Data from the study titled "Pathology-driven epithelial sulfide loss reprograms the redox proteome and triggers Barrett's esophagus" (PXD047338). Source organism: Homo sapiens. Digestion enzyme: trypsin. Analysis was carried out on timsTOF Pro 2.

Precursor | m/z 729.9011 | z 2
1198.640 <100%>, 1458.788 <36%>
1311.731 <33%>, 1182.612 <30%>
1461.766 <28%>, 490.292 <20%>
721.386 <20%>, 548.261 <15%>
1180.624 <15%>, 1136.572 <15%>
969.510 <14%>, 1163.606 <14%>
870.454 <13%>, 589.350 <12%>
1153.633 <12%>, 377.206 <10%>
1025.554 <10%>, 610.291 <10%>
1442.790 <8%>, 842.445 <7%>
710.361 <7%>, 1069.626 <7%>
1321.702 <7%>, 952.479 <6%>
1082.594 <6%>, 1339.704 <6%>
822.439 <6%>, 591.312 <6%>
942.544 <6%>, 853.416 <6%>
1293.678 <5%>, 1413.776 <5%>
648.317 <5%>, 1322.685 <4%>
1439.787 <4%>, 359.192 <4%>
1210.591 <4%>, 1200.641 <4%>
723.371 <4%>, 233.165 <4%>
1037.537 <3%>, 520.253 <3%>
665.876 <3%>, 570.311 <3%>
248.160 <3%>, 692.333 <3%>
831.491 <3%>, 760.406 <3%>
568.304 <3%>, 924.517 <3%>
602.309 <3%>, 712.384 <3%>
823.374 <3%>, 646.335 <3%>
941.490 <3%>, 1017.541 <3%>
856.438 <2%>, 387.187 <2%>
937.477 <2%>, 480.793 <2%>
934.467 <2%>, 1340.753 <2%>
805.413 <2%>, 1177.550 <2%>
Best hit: FLE[-18.0106]QQNKVLETK
Estimated probability: 65%
Alternatives: anything else - 35%
Measured neutral mass: 1457.788 Da
Interpreted peaks: 233.17: a2 | 248.16: y2 | 359.19: y3-H2O | 377.21: y3 | 490.29: y4 | 589.35: y5 | 591.31: y10-NH3++ | 610.29: b5-H2O | 721.39: p-NH3++ | 831.49: y7 | 842.45: a7 | 853.42: b7-NH3 | 870.45: b7 | 942.54: y8-NH3 | 952.48: b8-NH3 | 969.51: b8 | 1082.59: b9 | 1180.62: y10-H2O | 1198.64: y10 | 1311.73: y11 | 1458.79: p